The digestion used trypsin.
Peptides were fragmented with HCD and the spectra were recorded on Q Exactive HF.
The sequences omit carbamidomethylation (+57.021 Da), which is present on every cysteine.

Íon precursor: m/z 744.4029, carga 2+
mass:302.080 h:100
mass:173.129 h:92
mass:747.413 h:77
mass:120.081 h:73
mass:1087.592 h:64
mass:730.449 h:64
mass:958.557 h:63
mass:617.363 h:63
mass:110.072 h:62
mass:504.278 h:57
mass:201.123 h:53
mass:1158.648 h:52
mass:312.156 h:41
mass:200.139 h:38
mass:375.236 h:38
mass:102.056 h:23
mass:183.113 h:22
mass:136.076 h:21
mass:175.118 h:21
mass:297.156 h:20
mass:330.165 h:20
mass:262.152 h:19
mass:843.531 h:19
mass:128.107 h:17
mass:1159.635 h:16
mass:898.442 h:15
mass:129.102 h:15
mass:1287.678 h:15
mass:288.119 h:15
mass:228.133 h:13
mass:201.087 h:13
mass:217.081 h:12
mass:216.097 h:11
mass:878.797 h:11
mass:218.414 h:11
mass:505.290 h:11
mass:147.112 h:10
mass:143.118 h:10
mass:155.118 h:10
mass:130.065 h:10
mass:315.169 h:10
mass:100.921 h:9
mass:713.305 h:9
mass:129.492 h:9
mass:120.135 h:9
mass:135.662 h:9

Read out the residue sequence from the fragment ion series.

The uncharged mass of the precursor at m/z 744.4029 (2+) is 1486.791 Da.

Reading from the C-terminal end, the y series starts at water plus a proton (19.018):
y1 175.118: +156.100 = R
y2 262.152: +87.034 = S
y3 375.236: +113.084 = L/I
y4 504.278: +129.042 = E
y5 617.363: +113.085 = L/I
y6 730.449: +113.086 = L/I
y7 843.531: +113.082 = L/I
y8 958.557: +115.026 = D
y9 1087.592: +129.035 = E
y10 1158.648: +71.056 = A
y11 1287.678: +129.030 = E
Last y -> MH+ (whole peptide): 200.12 = maybe L/I + S, or T + V; order not shown

b ions in order from the N-terminus, measured from a proton (1.007):
b2 201.123: +200.116 = maybe L/I + S, or T + V; order not shown
b3 330.165: +129.042 = E

Sequence with mass gaps: <200.116>EAEDLLLELSR. Read L as L or I.

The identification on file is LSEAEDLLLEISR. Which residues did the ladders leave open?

LS weighs 200.116, for the gap of 200.116.
The whole peptide comes to 1486.788 Da, against 1486.791 measured.

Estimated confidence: 99%
Annotated peaks: a2 173.129; y9 1087.592; y6 730.449; y8 958.557; y5 617.363; y4 504.278; b2 201.123; y10 1158.648; b3-H2O 312.156; y3 375.236; imm E 102.056; b2-H2O 183.113; y1 175.118; b3 330.165; y2 262.152; y7 843.531; y11 1287.678; SEA internal 288.119; EA internal 201.087; SE internal 217.081